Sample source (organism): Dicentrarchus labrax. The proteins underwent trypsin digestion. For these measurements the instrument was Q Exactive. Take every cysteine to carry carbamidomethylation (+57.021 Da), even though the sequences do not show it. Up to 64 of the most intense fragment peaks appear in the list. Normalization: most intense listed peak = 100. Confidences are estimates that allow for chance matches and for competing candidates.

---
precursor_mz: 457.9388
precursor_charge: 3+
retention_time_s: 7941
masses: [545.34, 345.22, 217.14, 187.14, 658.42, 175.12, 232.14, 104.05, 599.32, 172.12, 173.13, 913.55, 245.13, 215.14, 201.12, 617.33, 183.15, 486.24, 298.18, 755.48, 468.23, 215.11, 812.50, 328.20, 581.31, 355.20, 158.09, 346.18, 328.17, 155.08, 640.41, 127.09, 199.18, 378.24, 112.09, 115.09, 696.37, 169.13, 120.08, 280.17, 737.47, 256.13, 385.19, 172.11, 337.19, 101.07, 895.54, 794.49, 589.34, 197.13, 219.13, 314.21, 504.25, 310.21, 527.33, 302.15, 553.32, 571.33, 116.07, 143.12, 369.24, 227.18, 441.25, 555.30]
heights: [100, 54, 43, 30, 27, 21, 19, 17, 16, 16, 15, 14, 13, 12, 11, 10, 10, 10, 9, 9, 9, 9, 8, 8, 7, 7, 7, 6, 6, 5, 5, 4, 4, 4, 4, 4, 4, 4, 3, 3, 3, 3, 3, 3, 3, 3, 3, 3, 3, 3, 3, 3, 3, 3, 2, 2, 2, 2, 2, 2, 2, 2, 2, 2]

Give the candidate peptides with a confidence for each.
MLTLTGPLSIIGR 0.99

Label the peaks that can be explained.
104.05 -> imm. M, 112.09 -> imm. R-NH3, 127.09 -> int(GP-CO), 155.08 -> int(GP), 158.09 -> y1-NH3, 173.13 -> int(LS-CO), 175.12 -> y1, 187.14 -> int(LT-CO), 197.13 -> int(LT-H2O), 199.18 -> int(II-CO), 201.12 -> int(LS), 215.11 -> y2-NH3, 215.14 -> int(LT), 217.14 -> a2, 227.18 -> int(II), 232.14 -> y2, 245.13 -> b2, 256.13 -> int(TGP), 280.17 -> int(PLS-H2O), 298.18 -> int(PLS), 314.21 -> int(LSI), 328.17 -> b3-H2O, 328.20 -> y3-NH3, 345.22 -> y3, 346.18 -> b3, 355.20 -> int(GPLS), 369.24 -> y7-H2O++, 378.24 -> y7++, 441.25 -> b4-H2O, 527.33 -> y5-H2O, 545.34 -> y5, 589.34 -> a6, 599.32 -> b6-H2O, 617.33 -> b6, 640.41 -> y6-H2O, 658.42 -> y6, 696.37 -> b7-H2O, 737.47 -> y7-H2O, 755.48 -> y7, 794.49 -> y8-H2O, 812.50 -> y8, 895.54 -> y9-H2O, 913.55 -> y9

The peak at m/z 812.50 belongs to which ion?
Peak at m/z 812.50, assigned y8: the last 8 residues (GPLSIIGR), charge 1+.

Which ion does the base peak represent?
You are looking at y5 at m/z 545.34, which corresponds to the last 5 residues (SIIGR), charge 1+.

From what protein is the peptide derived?
Superoxide dismutase [Cu-Zn] (sod1, A0A8P4KCX6), residues 104 to 116.